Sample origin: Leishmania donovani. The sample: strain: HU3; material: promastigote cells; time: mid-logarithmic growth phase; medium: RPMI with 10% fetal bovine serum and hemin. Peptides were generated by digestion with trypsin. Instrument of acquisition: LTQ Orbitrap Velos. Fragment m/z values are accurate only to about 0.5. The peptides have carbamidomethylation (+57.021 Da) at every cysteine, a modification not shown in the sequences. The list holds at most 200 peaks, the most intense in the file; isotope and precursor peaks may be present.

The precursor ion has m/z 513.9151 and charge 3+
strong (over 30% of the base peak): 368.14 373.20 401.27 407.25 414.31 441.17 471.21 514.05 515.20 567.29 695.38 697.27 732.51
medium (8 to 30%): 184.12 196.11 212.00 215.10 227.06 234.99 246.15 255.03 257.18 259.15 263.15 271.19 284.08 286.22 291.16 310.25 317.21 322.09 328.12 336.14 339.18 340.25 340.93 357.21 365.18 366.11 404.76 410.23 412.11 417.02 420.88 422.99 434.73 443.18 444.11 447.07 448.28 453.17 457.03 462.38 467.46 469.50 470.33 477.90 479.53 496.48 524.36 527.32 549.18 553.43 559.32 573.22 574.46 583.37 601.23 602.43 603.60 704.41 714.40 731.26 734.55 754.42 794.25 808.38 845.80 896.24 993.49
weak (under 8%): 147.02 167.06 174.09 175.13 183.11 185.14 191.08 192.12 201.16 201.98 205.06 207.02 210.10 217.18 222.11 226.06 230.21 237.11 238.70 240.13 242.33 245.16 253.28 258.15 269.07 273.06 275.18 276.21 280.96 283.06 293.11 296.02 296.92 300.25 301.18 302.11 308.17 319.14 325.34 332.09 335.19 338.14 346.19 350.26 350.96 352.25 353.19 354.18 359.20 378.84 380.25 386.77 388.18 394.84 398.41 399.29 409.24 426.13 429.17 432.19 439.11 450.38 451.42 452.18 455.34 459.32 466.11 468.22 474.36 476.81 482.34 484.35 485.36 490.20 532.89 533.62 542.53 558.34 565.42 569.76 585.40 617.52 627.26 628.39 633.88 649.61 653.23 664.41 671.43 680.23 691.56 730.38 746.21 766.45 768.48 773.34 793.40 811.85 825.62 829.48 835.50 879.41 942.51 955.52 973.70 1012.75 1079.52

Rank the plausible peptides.
SSIIEAMIQCMEK (prob. 0.99)

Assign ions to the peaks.
* 175.13 = b2+
* 259.15 = y2-NH3+
* 401.27 = b4+
* 404.76 = y6++
* 407.25 = y3+
* 414.31 = b8-H2O++
* 470.33 = y7++
* 567.29 = y4+
* 583.37 = b6-H2O+
* 695.38 = y5+
* 697.27 = b12++
* 714.40 = b7-H2O+
* 732.51 = b7+
* 808.38 = y6+

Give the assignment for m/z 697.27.
m/z 697.27: b12++, the first 12 residues (SSIIEAMIQCME), charge 2+.

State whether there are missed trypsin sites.
Zero.

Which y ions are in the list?
y3, y4, y5, y6 and y7.

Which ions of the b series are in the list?
b2, b4, b7 and b12.